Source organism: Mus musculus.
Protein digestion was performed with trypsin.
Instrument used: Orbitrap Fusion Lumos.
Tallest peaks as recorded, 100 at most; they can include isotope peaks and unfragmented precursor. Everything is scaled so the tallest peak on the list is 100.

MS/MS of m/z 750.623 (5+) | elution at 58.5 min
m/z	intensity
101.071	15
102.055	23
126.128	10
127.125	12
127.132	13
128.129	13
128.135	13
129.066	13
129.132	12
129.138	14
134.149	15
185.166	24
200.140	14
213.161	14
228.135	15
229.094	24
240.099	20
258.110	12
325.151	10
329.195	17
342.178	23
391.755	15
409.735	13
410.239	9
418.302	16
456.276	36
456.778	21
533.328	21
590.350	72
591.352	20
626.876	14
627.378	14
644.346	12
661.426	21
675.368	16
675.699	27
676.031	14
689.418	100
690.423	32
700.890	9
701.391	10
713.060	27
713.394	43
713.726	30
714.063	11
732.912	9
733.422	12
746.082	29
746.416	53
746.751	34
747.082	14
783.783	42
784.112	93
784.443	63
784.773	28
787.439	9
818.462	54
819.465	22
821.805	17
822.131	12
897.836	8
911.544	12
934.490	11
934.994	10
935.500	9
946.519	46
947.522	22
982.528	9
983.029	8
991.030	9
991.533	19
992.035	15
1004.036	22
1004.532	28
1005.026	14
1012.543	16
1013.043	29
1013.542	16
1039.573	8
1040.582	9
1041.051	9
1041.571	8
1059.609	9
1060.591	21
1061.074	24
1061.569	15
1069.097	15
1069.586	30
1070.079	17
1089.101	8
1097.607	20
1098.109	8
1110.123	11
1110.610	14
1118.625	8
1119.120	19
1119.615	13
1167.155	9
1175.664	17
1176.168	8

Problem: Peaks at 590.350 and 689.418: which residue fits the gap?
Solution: The observed gap, 99.068, agrees with the residue mass of valine (V), 99.068.

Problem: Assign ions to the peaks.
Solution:
101.071  Q immonium
102.055  E immonium
126.128  reporter
127.125  reporter
127.132  reporter
128.129  reporter
128.135  reporter
129.132  reporter
129.138  reporter
134.149  reporter
185.166  int(LV-CO)
200.140  int(LN-CO)
213.161  int(LV)
228.135  int(LN)
229.094  int(NN)
240.099  int(EQ-H2O)
258.110  int(EQ)
329.195  y3
342.178  int(LNN)
391.755  y7++
418.302  b1
456.276  y8++
456.778  y8++ isotope
533.328  b2
590.350  b3
591.352  b3 isotope
626.876  y11++
627.378  y11++ isotope
661.426  a4
675.368  y18+++
675.699  y18+++ isotope
676.031  y18+++ 2nd isotope
689.418  b4
690.423  b4 isotope
713.060  y19+++
713.394  y19+++ isotope
713.726  y19+++ 2nd isotope
714.063  y19+++ 3rd isotope
732.912  y13++
746.082  y20+++
746.416  y20+++ isotope
746.751  y20+++ 2nd isotope
747.082  y20+++ 3rd isotope
783.783  y21+++
784.112  y21+++ isotope
784.443  y21+++ 2nd isotope
784.773  y21+++ 3rd isotope
818.462  b5
819.465  b5 isotope
911.544  y8
946.519  b6
947.522  b6 isotope
1004.036  y18-NH3++
1004.532  y18-NH3++ isotope
1005.026  y18-NH3++ 2nd isotope
1012.543  y18++
1013.043  y18++ isotope
1013.542  y18++ 2nd isotope
1059.609  b7
1069.097  y19++
1118.625  y20++
1119.120  y20++ isotope
1119.615  y20++ 2nd isotope

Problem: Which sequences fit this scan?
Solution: [TMTpro]-IDGVEQLNNILVIGMTNRPDLIDEALLRPGR (confident, 99%)

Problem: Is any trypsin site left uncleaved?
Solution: It has none.

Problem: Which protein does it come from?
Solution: Vesicle-fusing ATPase (Nsf, P46460), residues 358 to 388.